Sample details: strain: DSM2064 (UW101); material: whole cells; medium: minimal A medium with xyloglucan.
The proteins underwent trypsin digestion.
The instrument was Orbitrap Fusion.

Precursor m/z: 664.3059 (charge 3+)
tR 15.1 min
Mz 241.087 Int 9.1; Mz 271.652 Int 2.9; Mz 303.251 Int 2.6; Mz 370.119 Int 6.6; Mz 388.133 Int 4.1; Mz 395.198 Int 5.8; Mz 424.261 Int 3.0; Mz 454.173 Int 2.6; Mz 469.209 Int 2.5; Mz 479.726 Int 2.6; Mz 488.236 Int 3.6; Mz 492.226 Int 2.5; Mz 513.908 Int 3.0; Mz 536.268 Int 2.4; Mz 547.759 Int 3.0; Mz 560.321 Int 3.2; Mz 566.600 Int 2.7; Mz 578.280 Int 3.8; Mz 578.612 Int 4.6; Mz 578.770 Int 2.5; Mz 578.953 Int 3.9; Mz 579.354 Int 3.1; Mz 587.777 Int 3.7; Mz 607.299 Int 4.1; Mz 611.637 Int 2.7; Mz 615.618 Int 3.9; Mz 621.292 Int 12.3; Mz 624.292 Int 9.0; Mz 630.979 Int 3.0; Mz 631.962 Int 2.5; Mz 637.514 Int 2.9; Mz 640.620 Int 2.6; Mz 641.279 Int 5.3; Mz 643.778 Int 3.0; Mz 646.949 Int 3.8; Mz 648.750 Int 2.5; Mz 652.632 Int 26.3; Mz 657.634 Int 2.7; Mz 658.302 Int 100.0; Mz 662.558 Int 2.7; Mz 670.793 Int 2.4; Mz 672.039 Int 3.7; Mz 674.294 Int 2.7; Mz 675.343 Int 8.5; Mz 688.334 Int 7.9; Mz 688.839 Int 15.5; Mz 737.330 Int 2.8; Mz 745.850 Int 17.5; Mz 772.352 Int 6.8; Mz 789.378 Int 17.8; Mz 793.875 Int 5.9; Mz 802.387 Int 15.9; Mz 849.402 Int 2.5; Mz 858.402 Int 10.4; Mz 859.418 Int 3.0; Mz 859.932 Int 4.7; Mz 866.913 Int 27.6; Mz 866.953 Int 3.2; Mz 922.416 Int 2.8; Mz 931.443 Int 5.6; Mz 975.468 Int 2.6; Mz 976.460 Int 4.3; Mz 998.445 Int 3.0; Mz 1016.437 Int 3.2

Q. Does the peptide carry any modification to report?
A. No.

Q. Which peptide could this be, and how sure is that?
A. EEELDKGTNWNDEQKR (99%)

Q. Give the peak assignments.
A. 658.302 is precursor-H2O^3 | 866.913 is y14^2 | 789.378 is y6 | 745.850 is y12^2 | 802.387 is y13^2 | 621.292 is y15^3 | 858.402 is y14-NH3^2 | 624.292 is y10^2 | 675.343 is y5 | 688.334 is y11^2 | 772.352 is y6-NH3 | 370.119 is b3-H2O | 793.875 is y13-NH3^2 | 395.198 is y6^2 | 931.443 is y15^2 | 578.612 is y14^3 M+1 | 388.133 is b3 | 578.280 is y14^3 | 488.236 is y7^2 | 560.321 is y4 | 1016.437 is b9 | 998.445 is b9-H2O | 271.652 is y4-H2O^2 | 737.330 is y12-NH3^2 | 922.416 is y15-H2O^2 | 479.726 is y7-NH3^2 | 975.468 is y7